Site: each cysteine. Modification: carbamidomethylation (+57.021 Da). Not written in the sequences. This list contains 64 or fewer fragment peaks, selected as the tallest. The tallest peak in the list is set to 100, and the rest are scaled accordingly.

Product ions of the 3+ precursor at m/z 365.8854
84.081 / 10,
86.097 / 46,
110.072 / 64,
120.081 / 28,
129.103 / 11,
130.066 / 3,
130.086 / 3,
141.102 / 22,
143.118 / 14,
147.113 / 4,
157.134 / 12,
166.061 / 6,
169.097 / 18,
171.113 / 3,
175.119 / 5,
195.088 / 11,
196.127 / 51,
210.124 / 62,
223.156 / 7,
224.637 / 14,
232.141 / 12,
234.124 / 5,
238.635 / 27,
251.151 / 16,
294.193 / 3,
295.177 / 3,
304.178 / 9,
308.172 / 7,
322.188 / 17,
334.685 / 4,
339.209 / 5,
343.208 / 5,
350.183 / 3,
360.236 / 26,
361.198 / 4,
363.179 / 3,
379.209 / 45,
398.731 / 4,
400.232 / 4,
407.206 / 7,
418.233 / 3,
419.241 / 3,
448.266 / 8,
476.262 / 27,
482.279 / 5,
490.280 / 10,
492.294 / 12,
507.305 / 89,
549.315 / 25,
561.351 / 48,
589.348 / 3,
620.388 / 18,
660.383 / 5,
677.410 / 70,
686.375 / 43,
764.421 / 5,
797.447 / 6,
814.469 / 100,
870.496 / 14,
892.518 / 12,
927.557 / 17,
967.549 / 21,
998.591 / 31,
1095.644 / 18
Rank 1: PALHGLFGRK (secure, 99%)
Mods: none; Monoisotopic mass: 1094.6349 Da; Share of listed intensity explained: 76%; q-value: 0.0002; From protein: Cytochrome c (BJF96_g4246, A0A2J8FGF0); Position in protein: 33-42; Precursor neutral mass: 1094.634 Da; Stretches of unproven order: G8-R9
Explained peaks: y(1) +K at 147.113, y(3) +GR at 360.236, y(4) +F at 507.305, y(5) +L at 620.388, y(6) +G at 677.410, y(6)(2+) at 339.209, y(7) +H at 814.469, y(8) +L at 927.557, y(9) +A at 998.591, b(2) +PA at 169.097, b(4) +LH at 419.241, b(4)(2+) at 210.124, b(5) +G at 476.262, b(5)(2+) at 238.635, b(6) +L at 589.348, b(6)(2+) at 295.177, y(1)-18 at 129.103, y(1)-17 at 130.086, y(3)-17 at 343.208, y(4)-17 at 490.280, y(6)-17 at 660.383, y(7)-17 at 797.447, a(2) at 141.102, a(5) at 448.266, a(6) at 561.351, precursor at 1095.644, int(GL-28) at 143.118, int(GL) at 171.113, int(HG) at 195.088, int(LH-28) at 223.156, int(LH) at 251.151, int(LHG) at 308.172, int(ALH) at 322.188, int(FGR) at 361.198, int(ALHG) at 379.209, immonium K-17 at 84.081, immonium L/I at 86.097, immonium H at 110.072, immonium F at 120.081

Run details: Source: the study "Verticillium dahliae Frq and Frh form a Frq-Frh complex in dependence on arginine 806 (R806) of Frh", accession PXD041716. The analysed material came from Verticillium dahliae JR2. The digesting enzyme was trypsin. Data were collected on Q Exactive HF. Multiply charged fragments may be listed at their singly charged m/z, since the data were charge-deconvoluted.